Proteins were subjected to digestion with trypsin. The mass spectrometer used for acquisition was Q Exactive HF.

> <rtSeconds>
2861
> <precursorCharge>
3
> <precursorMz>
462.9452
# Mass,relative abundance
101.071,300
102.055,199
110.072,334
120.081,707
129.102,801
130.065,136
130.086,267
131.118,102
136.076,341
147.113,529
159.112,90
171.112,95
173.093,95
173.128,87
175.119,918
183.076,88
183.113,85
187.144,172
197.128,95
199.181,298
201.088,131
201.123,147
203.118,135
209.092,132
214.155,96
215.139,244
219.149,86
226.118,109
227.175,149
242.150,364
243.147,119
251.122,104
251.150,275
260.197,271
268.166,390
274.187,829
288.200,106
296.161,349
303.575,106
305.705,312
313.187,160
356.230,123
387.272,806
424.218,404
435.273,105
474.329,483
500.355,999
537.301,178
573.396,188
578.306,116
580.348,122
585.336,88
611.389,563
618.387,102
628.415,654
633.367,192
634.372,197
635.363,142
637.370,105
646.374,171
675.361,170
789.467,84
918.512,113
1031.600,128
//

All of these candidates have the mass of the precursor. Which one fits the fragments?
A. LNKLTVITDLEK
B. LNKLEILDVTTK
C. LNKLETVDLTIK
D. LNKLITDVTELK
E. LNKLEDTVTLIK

Candidate E: LNKLEDTVTLIK.

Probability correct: 99%
Peak annotations:
imm E 102.055
y1-H2O+ 129.102
y1-NH3+ 130.086
y1+ 147.113
y3++ 187.144
y2+ 260.197
b3+ 356.230
y4+ 474.329
y5+ 573.396
y10++ 580.348
y11++ 637.370
y7+ 789.467
y8+ 918.512
y9+ 1031.600